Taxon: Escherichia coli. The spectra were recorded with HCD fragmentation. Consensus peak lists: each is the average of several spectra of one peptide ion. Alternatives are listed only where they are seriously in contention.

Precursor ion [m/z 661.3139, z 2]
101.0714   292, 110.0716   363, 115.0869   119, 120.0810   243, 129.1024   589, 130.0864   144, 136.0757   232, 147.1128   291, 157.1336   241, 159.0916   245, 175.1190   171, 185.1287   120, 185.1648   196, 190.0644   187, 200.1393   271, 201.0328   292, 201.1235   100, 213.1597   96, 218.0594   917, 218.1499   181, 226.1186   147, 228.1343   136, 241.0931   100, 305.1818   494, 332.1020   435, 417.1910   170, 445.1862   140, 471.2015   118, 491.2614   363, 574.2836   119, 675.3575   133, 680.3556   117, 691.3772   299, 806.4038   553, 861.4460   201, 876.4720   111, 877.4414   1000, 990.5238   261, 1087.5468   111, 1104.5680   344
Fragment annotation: 147.1128: y1, 218.1499: y2, 305.1818: y3, 491.2614: y4, 691.3772: y6, 806.4038: y7, 877.4414: y8, 990.5238: y9, 1104.5680: y10, 218.0594: b2, 332.1020: b3, 445.1862: b4, 129.1024: y1-H2O, 130.0864: y1-NH3, 200.1393: y2-H2O, 201.1235: y2-NH3, 1087.5468: y10-NH3, 190.0644: a2, 417.1910: a4, 157.1336: int. LA-CO, 185.1287: int. LA, 228.1343: int. NL, 159.0916: W immonium
Peptide call: GC(+57.02)NLADSLWSAK
Estimated probability: 99%
Calculated monoisotopic mass: 1320.6132 Da; Matched intensity: 71%; Cleavages seen: 9 of 11; Organism: Escherichia coli